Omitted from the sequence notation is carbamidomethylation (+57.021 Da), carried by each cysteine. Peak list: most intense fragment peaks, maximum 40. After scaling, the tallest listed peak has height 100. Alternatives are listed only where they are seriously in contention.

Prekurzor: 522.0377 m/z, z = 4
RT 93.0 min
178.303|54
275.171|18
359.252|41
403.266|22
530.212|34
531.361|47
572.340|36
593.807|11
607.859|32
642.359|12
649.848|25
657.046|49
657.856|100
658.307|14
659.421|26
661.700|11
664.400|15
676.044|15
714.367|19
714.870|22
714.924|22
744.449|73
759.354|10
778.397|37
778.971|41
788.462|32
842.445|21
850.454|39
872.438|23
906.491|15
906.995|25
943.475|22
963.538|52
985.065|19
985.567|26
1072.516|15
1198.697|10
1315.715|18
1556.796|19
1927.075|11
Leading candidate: SGLKKQELLEALTKHFQD - almost certain
Calculated mass: 2084.1266 Da; Share of listed intensity explained: 62%; Source protein: X-ray repair cross-complementing protein 6 (XRCC6, P12956); Residues: 592-609; Taxon: Homo sapiens; Neutral mass: 2084.122 Da
Identified fragments: {"657.046": "c17^3", "531.361": "c5", "778.971": "c14^2", "778.397": "z13^2", "572.340": "c10^2", "530.212": "z4", "607.859": "c11^2", "788.462": "c7", "985.567": "c17^2+i", "659.421": "c6", "906.995": "z15^2+i", "649.848": "z11^2", "872.438": "z7", "403.266": "c4", "714.924": "c13^2", "714.870": "z12^2+i", "943.475": "z8", "842.445": "z14^2", "714.367": "z12^2", "985.065": "c17^2", "1556.796": "z13+1", "275.171": "c3", "906.491": "z15^2", "664.400": "c12^2", "1072.516": "z9", "658.307": "z5", "642.359": "z16^3", "759.354": "z6"}

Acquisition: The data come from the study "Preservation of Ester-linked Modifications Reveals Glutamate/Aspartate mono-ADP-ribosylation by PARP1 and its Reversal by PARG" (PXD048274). Derived from Homo sapiens. The sample: strain: U2OS; material: cells; genotype: HPF1 knockout; treatment: hydrogen peroxide; dose: 2 mM; time: 10 min; extract: nuclear soluble fraction, mono-ADP-ribose peptide enrichment. Digested with trypsin. The instrument in this experiment was Orbitrap Fusion Lumos; ions were fragmented by ETD.